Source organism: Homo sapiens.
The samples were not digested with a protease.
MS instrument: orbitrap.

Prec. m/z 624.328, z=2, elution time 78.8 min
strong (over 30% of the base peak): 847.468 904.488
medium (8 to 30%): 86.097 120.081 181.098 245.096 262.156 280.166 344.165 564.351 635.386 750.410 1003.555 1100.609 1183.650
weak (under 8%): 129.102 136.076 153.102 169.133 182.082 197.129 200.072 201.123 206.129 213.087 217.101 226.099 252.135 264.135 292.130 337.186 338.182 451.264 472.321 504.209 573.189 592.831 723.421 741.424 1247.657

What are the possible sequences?
M(+15.99)PVGPDAILRY, probability 0.99

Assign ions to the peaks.
* 182.082 = y1 +Y
* 338.182 = y2 +R
* 451.264 = y3 +L
* 564.351 = y4 +I
* 635.386 = y5 +A
* 750.410 = y6 +D
* 847.468 = y7 +P
* 904.488 = y8 +G
* 1003.555 = y9 +V
* 1100.609 = y10 +P
* 245.096 = b2 +M(+15.99)P
* 344.165 = b3 +V
* 181.098 = b2-CH4SO
* 280.166 = b3-CH4SO
* 337.186 = b4-CH4SO
* 217.101 = a2
* 169.133 = internal PV-CO
* 197.129 = internal PV
* 213.087 = internal PD
* 86.097 = immonium L/I
* 136.076 = immonium Y